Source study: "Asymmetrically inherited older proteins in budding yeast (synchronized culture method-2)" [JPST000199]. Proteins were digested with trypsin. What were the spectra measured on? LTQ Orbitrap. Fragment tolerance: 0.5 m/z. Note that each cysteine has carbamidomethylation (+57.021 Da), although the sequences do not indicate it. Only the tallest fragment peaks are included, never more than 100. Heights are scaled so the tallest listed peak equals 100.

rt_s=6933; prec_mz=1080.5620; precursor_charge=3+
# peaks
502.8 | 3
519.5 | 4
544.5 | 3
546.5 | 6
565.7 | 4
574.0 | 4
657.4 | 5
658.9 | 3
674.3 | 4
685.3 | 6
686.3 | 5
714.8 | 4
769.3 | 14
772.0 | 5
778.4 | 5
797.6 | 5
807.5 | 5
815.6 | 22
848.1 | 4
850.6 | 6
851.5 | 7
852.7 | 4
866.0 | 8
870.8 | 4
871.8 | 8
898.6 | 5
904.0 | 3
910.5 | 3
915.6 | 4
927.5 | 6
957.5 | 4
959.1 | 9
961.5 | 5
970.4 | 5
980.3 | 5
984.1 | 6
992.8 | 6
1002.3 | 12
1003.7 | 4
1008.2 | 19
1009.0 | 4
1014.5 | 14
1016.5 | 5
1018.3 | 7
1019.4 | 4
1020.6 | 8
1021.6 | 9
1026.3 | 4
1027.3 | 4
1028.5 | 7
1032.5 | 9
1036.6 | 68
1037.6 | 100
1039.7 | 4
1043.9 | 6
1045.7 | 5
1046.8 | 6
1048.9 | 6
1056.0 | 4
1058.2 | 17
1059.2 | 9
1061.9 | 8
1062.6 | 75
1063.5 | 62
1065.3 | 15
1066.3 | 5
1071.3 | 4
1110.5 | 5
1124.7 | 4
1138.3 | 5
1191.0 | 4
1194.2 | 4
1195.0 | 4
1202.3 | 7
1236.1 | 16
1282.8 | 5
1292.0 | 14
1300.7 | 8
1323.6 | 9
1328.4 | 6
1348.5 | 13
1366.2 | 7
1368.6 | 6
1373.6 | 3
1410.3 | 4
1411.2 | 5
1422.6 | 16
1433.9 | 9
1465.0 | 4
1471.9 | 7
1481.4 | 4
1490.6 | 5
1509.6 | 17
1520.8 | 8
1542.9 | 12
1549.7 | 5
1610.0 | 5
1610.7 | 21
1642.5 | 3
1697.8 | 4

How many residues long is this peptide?
It has 30 residues.

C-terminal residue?
K, that is, lysine.

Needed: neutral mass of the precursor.
With 1.00728 as the proton mass, (m/z − 1.00728) × 3 = 3238.664 Da.

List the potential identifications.
AQPVIMEPIMNVSVTSPNEFQGNVIGLLNK - 0.99

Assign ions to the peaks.
657.4,y6
769.3,b7
815.6,y15++
866.0,y16++
915.6,y17++
927.5,y9
959.1,y18++
961.5,b9-H2O
1008.2,y19++
1037.6,y10-H2O
1065.3,y20++
1110.5,b10
1236.1,y23++
1300.7,y24++
1323.6,b12
1348.5,b25++
1366.2,y25++
1422.6,y26++
1433.9,b27++
1509.6,b14
1520.8,y28++
1542.9,y14
1610.7,b15
1697.8,b16

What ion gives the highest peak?
The ion y10-H2O gives the peak at m/z 1037.6; it corresponds to the last 10 residues (QGNVIGLLNK), charge 1+ after loss of water.

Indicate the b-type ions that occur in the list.
b7, b10, b12, b14, b15, b16, b25 and b27.

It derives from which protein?
Elongation factor G, mitochondrial (MEF1, P25039), residues 660 to 689.